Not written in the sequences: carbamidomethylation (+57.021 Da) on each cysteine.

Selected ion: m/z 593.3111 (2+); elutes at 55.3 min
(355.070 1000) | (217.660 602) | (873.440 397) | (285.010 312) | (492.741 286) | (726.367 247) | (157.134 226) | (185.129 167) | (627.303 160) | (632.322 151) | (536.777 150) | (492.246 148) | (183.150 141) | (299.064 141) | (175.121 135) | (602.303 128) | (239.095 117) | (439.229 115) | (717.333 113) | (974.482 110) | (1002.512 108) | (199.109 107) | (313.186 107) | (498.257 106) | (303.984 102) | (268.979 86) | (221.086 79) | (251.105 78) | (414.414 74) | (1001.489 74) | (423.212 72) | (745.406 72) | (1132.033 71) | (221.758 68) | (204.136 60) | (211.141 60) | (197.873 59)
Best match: LAQFVEHWR
Chance of being right: 0.99
Modifications: none
Calculated mass: 1184.6091 Da
Mass error: -1.2 ppm
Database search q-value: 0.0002
Protein: Spectrin alpha chain, non-erythrocytic 1 (sptan1, A0A8M9PQF2)
Location: 1853-1861
Taxon: Danio rerio
Measured neutral mass: 1184.608 Da
Order taken from the database: H7-W8
Labelled peaks:
(355.070 1000) "unassigned" | (217.660 602) "unassigned" | (873.440 397) "y6" | (285.010 312) "unassigned" | (492.741 286) "y7-NH3^2" | (726.367 247) "y5" | (157.134 226) "a2" | (185.129 167) "b2" | (627.303 160) "y4" | (632.322 151) "unassigned" | (536.777 150) "y8^2" | (492.246 148) "y7-H2O^2" | (183.150 141) "unassigned" | (299.064 141) "unassigned" | (175.121 135) "y1" | (602.303 128) "unassigned" | (239.095 117) "unassigned" | (439.229 115) "unassigned" | (717.333 113) "unassigned" | (974.482 110) "unassigned" | (1002.512 108) "unassigned" | (199.109 107) "unassigned" | (313.186 107) "b3" | (498.257 106) "y3" | (303.984 102) "unassigned" | (268.979 86) "unassigned" | (221.086 79) "unassigned" | (251.105 78) "unassigned" | (414.414 74) "unassigned" | (1001.489 74) "y7" | (423.212 72) "unassigned" | (745.406 72) "unassigned" | (1132.033 71) "unassigned" | (221.758 68) "unassigned" | (204.136 60) "unassigned" | (211.141 60) "unassigned" | (197.873 59) "unassigned"

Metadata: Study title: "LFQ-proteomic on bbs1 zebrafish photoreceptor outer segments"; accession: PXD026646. Sampled organism(s): Danio rerio. Sample conditions: material: photoreceptor outer segments (retina); genotype: bbs1 knockout; time: adult, 5 months; extract: sucrose gradient enriched outer segments. Digestion protease: trypsin. Acquired on Q Exactive HF with HCD.